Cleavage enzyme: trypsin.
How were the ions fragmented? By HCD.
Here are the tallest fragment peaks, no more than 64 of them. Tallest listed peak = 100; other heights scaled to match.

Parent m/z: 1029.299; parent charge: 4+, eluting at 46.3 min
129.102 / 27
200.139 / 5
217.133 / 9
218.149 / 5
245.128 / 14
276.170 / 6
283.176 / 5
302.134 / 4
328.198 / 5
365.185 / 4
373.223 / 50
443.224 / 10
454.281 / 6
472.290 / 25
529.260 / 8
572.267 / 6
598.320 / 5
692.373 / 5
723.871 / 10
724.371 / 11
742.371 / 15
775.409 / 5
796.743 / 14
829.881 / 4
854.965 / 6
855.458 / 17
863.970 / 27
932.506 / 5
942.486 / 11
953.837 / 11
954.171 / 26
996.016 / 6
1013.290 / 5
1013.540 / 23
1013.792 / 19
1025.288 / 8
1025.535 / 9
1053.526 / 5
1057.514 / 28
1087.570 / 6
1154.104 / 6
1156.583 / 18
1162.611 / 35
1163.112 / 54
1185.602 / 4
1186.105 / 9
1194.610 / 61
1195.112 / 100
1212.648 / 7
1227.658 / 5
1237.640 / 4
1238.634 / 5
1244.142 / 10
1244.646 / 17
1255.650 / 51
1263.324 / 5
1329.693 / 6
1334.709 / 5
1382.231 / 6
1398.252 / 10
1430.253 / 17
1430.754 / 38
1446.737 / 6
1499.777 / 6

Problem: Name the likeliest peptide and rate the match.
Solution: KAQDEGLLSDVVPFKVPGKDTVTKDNGIRPSSLEQM(+15.99)AK
P(correct): 99%

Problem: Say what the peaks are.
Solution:
| m/z | ion |
|---|---|
| 129.102 | y1-H2O |
| 200.139 | b2 |
| 217.133 | int PF-CO |
| 218.149 | y2 |
| 245.128 | int PF |
| 276.170 | int FK |
| 283.176 | int PGK |
| 302.134 | int SDV |
| 328.198 | b3 |
| 365.185 | y3 |
| 373.223 | int PFK |
| 443.224 | b4 |
| 472.290 | int VPFK |
| 529.260 | b10++ |
| 572.267 | b5 |
| 598.320 | int PGKDTV |
| 723.871 | y13++ |
| 724.371 | y13++ isotope |
| 742.371 | b7 |
| 796.743 | y22+++ |
| 854.965 | b16-H2O++ |
| 855.458 | b8 |
| 863.970 | b16++ |
| 942.486 | b9 |
| 953.837 | y26+++ |
| 954.171 | y26+++ isotope |
| 996.016 | y18++ |
| 1013.290 | precursor-CH4SO++++ |
| 1013.540 | precursor-CH4SO++++ isotope |
| 1013.792 | precursor-CH4SO++++ 2nd isotope |
| 1053.526 | y19++ |
| 1057.514 | b10 |
| 1154.104 | b22-NH3++ |
| 1156.583 | b11 |
| 1162.611 | y22-CH4SO++ |
| 1163.112 | y22-CH4SO++ isotope |
| 1185.602 | y22-H2O++ |
| 1186.105 | y22-NH3++ |
| 1194.610 | y22++ |
| 1195.112 | y22++ isotope |
| 1227.658 | a12 |
| 1237.640 | b12-H2O |
| 1238.634 | b12-NH3 |
| 1244.142 | y23++ |
| 1244.646 | y23++ isotope |
| 1255.650 | b12 |
| 1334.709 | b25++ |
| 1398.252 | y26-CH4SO++ |
| 1430.253 | y26++ |
| 1430.754 | y26++ isotope |
| 1446.737 | y13 |
| 1499.777 | b14 |